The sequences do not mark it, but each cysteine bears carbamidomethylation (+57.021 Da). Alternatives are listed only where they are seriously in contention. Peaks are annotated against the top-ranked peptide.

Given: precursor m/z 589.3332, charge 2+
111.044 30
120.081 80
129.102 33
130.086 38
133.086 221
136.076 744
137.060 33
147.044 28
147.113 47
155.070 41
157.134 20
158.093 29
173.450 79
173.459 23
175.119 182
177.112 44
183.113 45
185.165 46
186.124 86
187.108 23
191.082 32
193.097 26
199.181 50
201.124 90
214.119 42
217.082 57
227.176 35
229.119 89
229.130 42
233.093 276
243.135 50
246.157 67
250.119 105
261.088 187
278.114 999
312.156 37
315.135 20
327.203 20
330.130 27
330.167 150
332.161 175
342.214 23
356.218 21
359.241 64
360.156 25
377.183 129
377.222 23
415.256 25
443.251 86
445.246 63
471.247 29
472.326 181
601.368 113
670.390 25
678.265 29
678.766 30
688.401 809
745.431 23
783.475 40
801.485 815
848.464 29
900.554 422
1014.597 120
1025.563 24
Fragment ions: 175.119: y1 | 246.157: y2 | 359.241: y3 | 472.326: y4 | 601.368: y5 | 688.401: y6 | 801.485: y7 | 900.554: y8 | 1014.597: y9 | 278.114: b2 | 377.183: b3 | 158.093: y1-NH3 | 229.130: y2-NH3 | 342.214: y3-NH3 | 670.390: y6-H2O | 783.475: y7-H2O | 261.088: b2-NH3 | 360.156: b3-NH3 | 250.119: a2 | 183.113: internal-LS-H2O | 186.124: internal-NV-CO | 199.181: internal-LI-CO | 201.124: internal-LS | 214.119: internal-NV | 217.082: internal-SE | 227.176: internal-LI | 243.135: internal-EL | 312.156: internal-LSE-H2O | 327.203: internal-NVL | 330.167: internal-LSE | 356.218: internal-ELI | 443.251: internal-LSEL | 136.076: immonium Y
Top hit: YNVLSELIAR
Match confidence: tentative
Runners-up: YNVLSEIIAR [tentative]
Neutral mass: 1176.652 Da

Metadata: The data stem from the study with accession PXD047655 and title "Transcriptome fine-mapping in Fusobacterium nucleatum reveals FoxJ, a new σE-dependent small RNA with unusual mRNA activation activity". The sample derives from Fusobacterium nucleatum subsp. nucleatum ATCC 23726. Conditions of this sample: strain: ATCC 23726; material: cells; genome: NZ_CP028109.1. Digestion enzyme: trypsin. The spectra come from Orbitrap Fusion, and fragmentation was by HCD.